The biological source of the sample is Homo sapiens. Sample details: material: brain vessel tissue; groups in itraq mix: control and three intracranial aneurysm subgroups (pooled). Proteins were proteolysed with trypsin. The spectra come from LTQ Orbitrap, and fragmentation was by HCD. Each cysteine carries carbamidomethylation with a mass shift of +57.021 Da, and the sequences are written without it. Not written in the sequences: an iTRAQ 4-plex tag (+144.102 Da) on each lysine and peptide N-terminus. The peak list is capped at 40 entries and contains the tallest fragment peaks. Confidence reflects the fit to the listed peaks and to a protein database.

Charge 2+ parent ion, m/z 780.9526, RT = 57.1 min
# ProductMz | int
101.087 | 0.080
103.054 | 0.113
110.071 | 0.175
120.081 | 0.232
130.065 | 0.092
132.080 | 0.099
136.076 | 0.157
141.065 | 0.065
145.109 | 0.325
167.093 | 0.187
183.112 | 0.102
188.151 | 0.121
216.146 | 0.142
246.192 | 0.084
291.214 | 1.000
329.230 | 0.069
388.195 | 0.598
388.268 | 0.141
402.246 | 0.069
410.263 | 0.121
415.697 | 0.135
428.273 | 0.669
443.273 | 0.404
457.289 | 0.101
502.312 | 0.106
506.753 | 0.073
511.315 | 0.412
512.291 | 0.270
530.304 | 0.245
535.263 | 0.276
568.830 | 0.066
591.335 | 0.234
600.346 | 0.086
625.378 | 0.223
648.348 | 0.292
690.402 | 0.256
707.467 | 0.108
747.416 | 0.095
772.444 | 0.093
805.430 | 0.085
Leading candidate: ALNSIIDVYHK, near certain
Bond coverage: 9 of 10 | Species: Homo sapiens | Observed mass: 1559.891 Da | Order not shown by the fragments: none
Explained peaks:
| m/z | ion |
|---|---|
| 110.071 | Imm-H |
| 136.076 | Imm-Y |
| 145.109 | cleaved tag |
| 188.151 | a1 |
| 216.146 | b1 |
| 291.214 | y1 |
| 329.230 | b2 |
| 410.263 | y2-H2O |
| 428.273 | y2 |
| 443.273 | b3 |
| 502.312 | a4 |
| 512.291 | b4-H2O |
| 530.304 | b4 |
| 591.335 | y3 |
| 625.378 | b5-H2O |
| 690.402 | y4 |
| 772.444 | precursor-NH3++ |
| 805.430 | y5 |